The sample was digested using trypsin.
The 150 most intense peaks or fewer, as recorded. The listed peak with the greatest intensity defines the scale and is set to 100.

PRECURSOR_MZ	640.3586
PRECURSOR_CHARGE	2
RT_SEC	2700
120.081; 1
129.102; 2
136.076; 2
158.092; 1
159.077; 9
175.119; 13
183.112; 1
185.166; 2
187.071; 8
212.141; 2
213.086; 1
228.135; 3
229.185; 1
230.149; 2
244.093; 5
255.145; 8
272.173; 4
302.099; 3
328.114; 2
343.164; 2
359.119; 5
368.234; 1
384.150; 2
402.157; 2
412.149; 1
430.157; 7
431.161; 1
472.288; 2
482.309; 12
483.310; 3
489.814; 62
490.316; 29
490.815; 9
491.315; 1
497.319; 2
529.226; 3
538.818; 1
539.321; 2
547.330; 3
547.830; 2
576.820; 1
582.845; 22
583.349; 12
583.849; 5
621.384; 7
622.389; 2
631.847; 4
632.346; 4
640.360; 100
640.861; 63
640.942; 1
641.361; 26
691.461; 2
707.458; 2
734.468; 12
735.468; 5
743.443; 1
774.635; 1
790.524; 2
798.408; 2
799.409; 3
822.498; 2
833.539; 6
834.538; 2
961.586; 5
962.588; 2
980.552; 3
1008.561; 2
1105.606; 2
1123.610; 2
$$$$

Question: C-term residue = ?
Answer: Arginine (R).

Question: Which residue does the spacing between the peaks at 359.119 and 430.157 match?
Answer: For a gap of 71.038, the match is alanine (A), with residue mass 71.037.

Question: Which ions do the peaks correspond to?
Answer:
  158.092 y(1)-NH3
  159.077 a(2)
  175.119 y(1)
  187.071 b(2)
  228.135 GAV internal
  244.093 ADG internal
  255.145 y(2)-NH3
  272.173 y(2)
  302.099 b(3)
  343.164 DGAV internal
  359.119 b(4)
  368.234 y(3)-NH3
  412.149 b(5)-H2O
  430.157 b(5)
  431.161 b(5) isotope
  482.309 y(4)
  483.310 y(4) isotope
  489.814 y(9)++
  490.316 y(9)++ isotope
  490.815 y(9)++ 2nd isotope
  491.315 y(9)++ 3rd isotope
  529.226 b(6)
  538.818 y(10)-NH3++
  547.330 y(10)++
  547.830 y(10)++ isotope
  582.845 y(11)++
  583.349 y(11)++ isotope
  583.849 y(11)++ 2nd isotope
  621.384 y(5)-NH3
  622.389 y(5)-NH3 isotope
  631.847 p-NH3++
  632.346 p-NH3++ isotope
  640.360 p++
  640.861 p++ isotope
  641.361 p++ 2nd isotope
  734.468 y(6)-NH3
  735.468 y(6)-NH3 isotope
  798.408 b(8)
  833.539 y(7)-NH3
  834.538 y(7)-NH3 isotope
  961.586 y(9)-NH3
  962.588 y(9)-NH3 isotope
  980.552 a(10)
  1008.561 b(10)
  1105.606 b(11)

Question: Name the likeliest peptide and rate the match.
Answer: DADGAVIRPLPR
Confidence in the match: secure, 99%

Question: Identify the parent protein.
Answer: RME8 protein (PTSG_11261, F2USW5, Salpingoeca rosetta), residues 1044 to 1055.

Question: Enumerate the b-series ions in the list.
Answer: b2, b3, b4, b5, b6, b8, b10 and b11.

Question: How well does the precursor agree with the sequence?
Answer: The expected m/z is 640.3595, making the error -1.4 ppm.